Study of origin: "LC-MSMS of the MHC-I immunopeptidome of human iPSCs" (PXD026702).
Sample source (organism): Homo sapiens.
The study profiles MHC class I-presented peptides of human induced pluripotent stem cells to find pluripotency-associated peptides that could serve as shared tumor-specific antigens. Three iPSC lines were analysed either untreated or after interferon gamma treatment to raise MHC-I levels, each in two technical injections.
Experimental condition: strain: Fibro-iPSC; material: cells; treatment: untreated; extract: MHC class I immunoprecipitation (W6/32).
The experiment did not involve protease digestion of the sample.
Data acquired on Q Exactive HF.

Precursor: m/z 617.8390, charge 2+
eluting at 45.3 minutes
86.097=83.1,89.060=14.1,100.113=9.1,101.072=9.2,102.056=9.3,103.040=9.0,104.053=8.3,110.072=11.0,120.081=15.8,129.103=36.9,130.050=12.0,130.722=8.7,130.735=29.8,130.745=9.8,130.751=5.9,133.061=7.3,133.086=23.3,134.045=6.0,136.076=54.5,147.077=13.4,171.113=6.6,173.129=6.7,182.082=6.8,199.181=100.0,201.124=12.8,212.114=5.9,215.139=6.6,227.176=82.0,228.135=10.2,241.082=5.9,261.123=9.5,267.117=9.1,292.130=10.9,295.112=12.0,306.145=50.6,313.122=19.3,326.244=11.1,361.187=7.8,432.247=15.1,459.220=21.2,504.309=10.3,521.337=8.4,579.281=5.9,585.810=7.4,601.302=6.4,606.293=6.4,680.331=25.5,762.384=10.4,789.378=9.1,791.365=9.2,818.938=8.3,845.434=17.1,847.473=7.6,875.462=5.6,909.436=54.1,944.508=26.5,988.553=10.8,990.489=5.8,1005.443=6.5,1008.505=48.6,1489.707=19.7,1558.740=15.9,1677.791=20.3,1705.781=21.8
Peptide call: LIVTQTM(ox)KGLD - secure
Mods: oxidation on M7
Formula: C53H95N13O18S
Cleavages seen: 7 of 10
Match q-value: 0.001
Protein match: Beta-lactoglobulin (LGB, P02754)
Position in protein: 17-27
Precursor neutral mass: 1233.663 Da
Order not fixed by the main ion series: T4-Q5, K8-G9
Peak annotations:
  86.097 imm(L/I)
  101.072 imm(Q)
  104.053 imm(M)
  134.045 y1
  171.113 int GL
  173.129 int VT-CO
  199.181 a2
  201.124 int VT
  227.176 b2
  326.244 b3
  432.247 y4
  579.281 y5
  680.331 y6
  791.365 y7-NH3
  845.434 y8-CH4SO
  909.436 y8
  944.508 y9-CH4SO
  988.553 b9
  990.489 y9-H2O
  1008.505 y9